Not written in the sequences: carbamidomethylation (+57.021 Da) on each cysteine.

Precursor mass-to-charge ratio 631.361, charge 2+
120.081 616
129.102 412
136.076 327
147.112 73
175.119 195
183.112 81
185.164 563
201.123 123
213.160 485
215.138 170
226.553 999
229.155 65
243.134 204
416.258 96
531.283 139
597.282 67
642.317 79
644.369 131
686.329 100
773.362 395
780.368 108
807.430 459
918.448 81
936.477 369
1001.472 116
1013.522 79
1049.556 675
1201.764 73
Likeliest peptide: IVLEYLDQIR
Confidence: near certain
Alternative assignments: none
Mods: none; Elemental formula: C58H96N14O17; Theoretical neutral mass: 1260.7078 Da; Intensity explained: 53%; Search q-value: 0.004; Measured neutral mass: 1260.707 Da; Specificity: one end was not made by the enzyme; Stretches of unproven order: I1-V2, Q8-I9
Interpreted peaks:
120.081 616 unassigned
129.102 412 unassigned
136.076 327 Y immonium
147.112 73 unassigned
175.119 195 y1
183.112 81 unassigned
185.164 563 a2
201.123 123 unassigned
213.160 485 b2
215.138 170 int. LE-CO
226.553 999 unassigned
229.155 65 unassigned
243.134 204 int. LE
416.258 96 y3
531.283 139 y4
597.282 67 unassigned
642.317 79 unassigned
644.369 131 y5
686.329 100 unassigned
773.362 395 unassigned
780.368 108 unassigned
807.430 459 y6
918.448 81 y7-H2O
936.477 369 y7
1001.472 116 unassigned
1013.522 79 unassigned
1049.556 675 y8
1201.764 73 unassigned

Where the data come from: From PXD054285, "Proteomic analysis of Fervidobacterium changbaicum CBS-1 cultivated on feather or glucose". Biological source: Fervidobacterium changbaicum. Experimental condition: strain: CBS-1; genome: CP026721. Protease used: trypsin. Data were collected on Orbitrap Exploris 480.